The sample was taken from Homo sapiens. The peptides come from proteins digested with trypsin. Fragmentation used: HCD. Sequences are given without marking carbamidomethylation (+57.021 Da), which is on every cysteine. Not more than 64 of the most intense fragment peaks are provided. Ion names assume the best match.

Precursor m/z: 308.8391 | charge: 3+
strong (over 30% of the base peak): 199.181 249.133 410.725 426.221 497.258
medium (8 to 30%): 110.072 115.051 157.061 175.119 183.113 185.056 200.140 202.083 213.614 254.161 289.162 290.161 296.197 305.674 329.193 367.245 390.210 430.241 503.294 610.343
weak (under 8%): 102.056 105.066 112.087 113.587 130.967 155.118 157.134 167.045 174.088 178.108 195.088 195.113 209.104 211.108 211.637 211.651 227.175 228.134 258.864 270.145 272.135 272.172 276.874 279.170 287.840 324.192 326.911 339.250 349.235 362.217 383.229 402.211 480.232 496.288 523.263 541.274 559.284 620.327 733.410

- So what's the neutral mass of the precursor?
  Taking the proton mass 1.00728 off the m/z and then multiplying by 3 gives 923.495 Da.

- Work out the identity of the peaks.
  175.119	y1
289.162	y2
426.221	y3
213.614	y3++
497.258	y4
249.133	y4++
610.343	y5
305.674	y5++
362.217	y6++
202.083	b2
272.135	y2-NH3
480.232	y4-NH3
410.725	y7-NH3++
185.056	b2-NH3
174.088	a2
199.181	int(LI-CO)
200.140	int(NL-CO)
209.104	int(AH)
227.175	int(LI)
228.134	int(NL)
110.072	imm. H
112.087	imm. R-NH3

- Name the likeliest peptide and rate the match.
  SNLIAHNR (prob. 98%)

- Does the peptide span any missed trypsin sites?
  The peptide contains none.